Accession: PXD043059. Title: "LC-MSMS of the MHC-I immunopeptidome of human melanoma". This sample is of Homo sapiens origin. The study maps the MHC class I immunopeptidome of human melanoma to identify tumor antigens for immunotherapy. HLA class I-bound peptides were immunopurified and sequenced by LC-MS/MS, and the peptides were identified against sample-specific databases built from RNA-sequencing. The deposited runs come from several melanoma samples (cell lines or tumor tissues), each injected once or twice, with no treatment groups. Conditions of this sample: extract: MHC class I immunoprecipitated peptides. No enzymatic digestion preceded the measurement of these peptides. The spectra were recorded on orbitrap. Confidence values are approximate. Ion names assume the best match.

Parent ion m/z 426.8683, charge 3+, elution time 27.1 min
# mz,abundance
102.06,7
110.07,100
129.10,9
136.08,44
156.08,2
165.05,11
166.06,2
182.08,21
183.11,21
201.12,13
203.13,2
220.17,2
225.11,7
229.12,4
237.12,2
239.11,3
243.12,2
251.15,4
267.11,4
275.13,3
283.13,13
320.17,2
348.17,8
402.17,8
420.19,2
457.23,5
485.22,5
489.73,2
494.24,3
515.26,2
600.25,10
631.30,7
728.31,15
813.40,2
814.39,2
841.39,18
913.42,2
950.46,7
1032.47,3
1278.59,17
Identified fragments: y1 +Y 182.08, y2 +T 283.13, y3 +H 420.19, y7 913.42, b2 +EV 229.12, y3-H2O 402.17, y4-H2O 515.26, y8-H2O 1032.47, b3-H2O 348.17, b4-H2O 485.22, b4-H2O^2+ 243.12, b5-H2O 600.25, b6-H2O 728.31, b7-H2O 841.39, b8-H2O^2+ 489.73, a1 102.06, a2 201.12, precursor 1278.59, int HT 239.11, int LH 251.15, int HH 275.13, int HDQL 494.24, immonium H 110.07, immonium Y 136.08
Putative IDs:
  EVHHDQLHTY 99%
Modified residues: none
Precursor mass error: +3.3 ppm
Explained intensity: 78%
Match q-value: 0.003
Measured neutral mass: 1277.583 Da
Order taken from the database: E1-V2, H4-L7